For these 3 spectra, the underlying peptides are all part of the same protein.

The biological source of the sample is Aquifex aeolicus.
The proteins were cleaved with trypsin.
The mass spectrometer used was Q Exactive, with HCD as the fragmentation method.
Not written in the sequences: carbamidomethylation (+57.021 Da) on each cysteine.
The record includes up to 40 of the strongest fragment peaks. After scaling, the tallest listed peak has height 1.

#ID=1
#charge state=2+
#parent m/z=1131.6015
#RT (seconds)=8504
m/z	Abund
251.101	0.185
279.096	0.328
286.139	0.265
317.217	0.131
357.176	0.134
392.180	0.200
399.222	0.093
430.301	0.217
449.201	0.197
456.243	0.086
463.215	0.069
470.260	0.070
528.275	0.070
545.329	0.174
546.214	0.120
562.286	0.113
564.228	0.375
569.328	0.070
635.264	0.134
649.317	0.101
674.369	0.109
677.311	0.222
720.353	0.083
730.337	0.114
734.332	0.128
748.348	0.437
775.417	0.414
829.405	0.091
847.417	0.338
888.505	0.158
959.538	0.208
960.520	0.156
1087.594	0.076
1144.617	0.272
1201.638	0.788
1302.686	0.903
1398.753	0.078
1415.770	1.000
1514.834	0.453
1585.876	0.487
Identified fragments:
  1415.770 y(14)
  1302.686 y(13)
  1201.638 y(12)
  1585.876 y(16)
  1514.834 y(15)
  748.348 b(7)
  775.417 y(7)
  564.228 b(5)
  847.417 b(8)
  279.096 b(2)
  1144.617 y(11)
  286.139 LGD internal
  677.311 b(6)
  430.301 y(4)
  959.538 y(9)
  392.180 b(3)
  449.201 b(4)
  251.101 a(2)
  545.329 y(5)
  888.505 y(8)
  357.176 GDIA internal
  317.217 y(3)
  546.214 b(5)-18
  730.337 b(7)-18
  674.369 y(6)
  649.317 a(6)
  399.222 LGDI internal
  829.405 b(8)-18
  720.353 a(7)
  1398.753 y(14)-17
  1087.594 y(10)
Sequence: DYLGDIAVLTGGQAITEDLGIK
Match probability: 99%

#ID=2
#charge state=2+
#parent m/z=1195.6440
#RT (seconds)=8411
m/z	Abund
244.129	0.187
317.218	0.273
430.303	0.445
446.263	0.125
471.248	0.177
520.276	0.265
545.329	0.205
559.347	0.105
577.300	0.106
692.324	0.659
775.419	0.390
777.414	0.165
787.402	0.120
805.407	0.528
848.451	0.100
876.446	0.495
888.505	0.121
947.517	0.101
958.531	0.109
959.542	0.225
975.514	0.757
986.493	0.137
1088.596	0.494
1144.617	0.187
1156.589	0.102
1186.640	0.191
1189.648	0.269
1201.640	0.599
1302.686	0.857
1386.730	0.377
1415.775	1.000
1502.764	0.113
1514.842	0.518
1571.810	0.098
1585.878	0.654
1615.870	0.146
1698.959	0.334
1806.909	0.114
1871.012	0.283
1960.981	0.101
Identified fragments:
  1415.775 y(14)
  1302.686 y(13)
  975.514 b(9)
  692.324 b(6)
  1585.878 y(16)
  1201.640 y(12)
  805.407 b(7)
  1514.842 y(15)
  876.446 b(8)
  1088.596 b(10)
  430.303 y(4)
  775.419 y(7)
  1698.959 y(17)
  1871.012 y(19)
  317.218 y(3)
  1189.648 b(11)
  520.276 b(4)
  959.542 y(9)
  545.329 y(5)
  1186.640 prec-18^2
  1144.617 y(11)
  244.129 b(2)
  777.414 a(7)
  1615.870 b(16)
  888.505 y(8)
  787.402 b(7)-18
  577.300 b(5)
  1960.981 b(19)
  947.517 a(9)
  848.451 a(8)
Sequence: KDYLGDIAVLTGGQAITEDLGIK
Match probability: 99%

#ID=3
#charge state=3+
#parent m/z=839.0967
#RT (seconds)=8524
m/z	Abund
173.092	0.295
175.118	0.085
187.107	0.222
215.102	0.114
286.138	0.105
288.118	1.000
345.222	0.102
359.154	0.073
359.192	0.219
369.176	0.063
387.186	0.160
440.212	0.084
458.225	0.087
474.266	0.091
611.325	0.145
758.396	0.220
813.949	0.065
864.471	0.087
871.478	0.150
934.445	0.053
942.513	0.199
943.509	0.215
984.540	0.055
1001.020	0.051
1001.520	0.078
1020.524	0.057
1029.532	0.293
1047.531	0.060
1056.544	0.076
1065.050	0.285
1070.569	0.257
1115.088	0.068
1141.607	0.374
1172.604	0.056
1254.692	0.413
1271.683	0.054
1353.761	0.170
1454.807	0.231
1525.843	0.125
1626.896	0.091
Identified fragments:
  288.118 b(3)
  1254.692 y(11)
  1141.607 y(10)
  173.092 b(2)
  1029.532 y(20)^2
  1065.050 y(21)^2
  1070.569 y(9)
  1454.807 y(13)
  187.107 DV-28 internal
  758.396 y(6)
  359.192 a(4)
  943.509 y(18)^2
  942.513 y(8)
  1353.761 y(12)
  387.186 b(4)
  871.478 y(7)
  611.325 y(5)
  1525.843 y(14)
  215.102 DV internal
  286.138 ADV internal
  345.222 y(3)
  474.266 y(4)
  1626.896 y(15)
  864.471 y(16)^2
  458.225 b(5)
  175.118 y(1)
  440.212 b(5)-18
  1001.520 y(19)^2 iso1
  1056.544 y(21)-17^2
  813.949 y(15)^2
  369.176 b(4)-18
  1020.524 y(20)-18^2
  1001.020 y(19)^2
Sequence: TADVAGDGTTTATVLAQAIFHEGLR
Match probability: 99%

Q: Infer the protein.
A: Chaperonin GroEL (groEL, O67943).

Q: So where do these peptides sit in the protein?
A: TADVAGDGTTTATVLAQAIFHEGLR (81-105), KDYLGDIAVLTGGQAITEDLGIK (286-308), DYLGDIAVLTGGQAITEDLGIK (287-308).

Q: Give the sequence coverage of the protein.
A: 48 of 545 residues; coverage 9%.